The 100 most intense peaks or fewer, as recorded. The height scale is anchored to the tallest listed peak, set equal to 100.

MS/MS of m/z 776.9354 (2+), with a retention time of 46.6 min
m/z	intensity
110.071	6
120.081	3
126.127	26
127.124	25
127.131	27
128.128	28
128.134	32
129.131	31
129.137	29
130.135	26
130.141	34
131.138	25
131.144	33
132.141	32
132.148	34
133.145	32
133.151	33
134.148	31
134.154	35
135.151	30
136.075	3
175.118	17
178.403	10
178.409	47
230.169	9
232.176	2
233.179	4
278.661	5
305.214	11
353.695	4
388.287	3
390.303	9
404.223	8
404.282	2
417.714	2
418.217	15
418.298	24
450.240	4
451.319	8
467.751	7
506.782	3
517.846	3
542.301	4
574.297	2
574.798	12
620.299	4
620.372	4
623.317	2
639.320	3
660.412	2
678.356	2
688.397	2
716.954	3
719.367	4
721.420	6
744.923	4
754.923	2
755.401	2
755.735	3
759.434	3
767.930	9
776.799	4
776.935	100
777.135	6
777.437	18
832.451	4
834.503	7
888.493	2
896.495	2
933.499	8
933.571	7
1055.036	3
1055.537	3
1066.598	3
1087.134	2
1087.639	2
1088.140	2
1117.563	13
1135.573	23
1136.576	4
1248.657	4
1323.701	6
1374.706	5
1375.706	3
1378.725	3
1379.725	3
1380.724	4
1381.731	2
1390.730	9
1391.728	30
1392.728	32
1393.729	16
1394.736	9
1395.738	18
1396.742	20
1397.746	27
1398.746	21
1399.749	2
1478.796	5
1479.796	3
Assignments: 175.118 = y(1) | 404.223 = y(3) | 620.299 = y(5) | 719.367 = y(6) | 832.451 = y(7) | 933.499 = y(8) | 1135.573 = y(9) | 418.298 = b(1) | 620.372 = b(2) | 721.420 = b(3) | 834.503 = b(4) | 933.571 = b(5) | 1117.563 = y(9)-H2O | 390.303 = a(1) | 767.930 = parent-H2O 2+ | 776.935 = parent 2+ | 305.214 = intact tag | 126.127 = reporter ion | 127.124 = reporter ion | 127.131 = reporter ion | 128.128 = reporter ion | 128.134 = reporter ion | 129.131 = reporter ion | 129.137 = reporter ion | 130.135 = reporter ion | 130.141 = reporter ion | 131.138 = reporter ion | 131.144 = reporter ion | 132.141 = reporter ion | 132.148 = reporter ion | 133.145 = reporter ion | 133.151 = reporter ion | 134.148 = reporter ion | 134.154 = reporter ion | 135.151 = reporter ion | 777.437 = parent 2+ iso1 | 1136.576 = y(9) iso1
Leading candidate: (+304.21)-LW(+15.99)TLVSEQTR
Confidence: 90%
Competing matches: nothing close
Bonds covered: 7 of 9; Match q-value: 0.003; Organism: Homo sapiens

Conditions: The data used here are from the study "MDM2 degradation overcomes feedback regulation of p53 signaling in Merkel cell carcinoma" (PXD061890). Species of origin: Homo sapiens. Digested with trypsin. Spectra were recorded on Orbitrap Fusion Lumos using HCD fragmentation.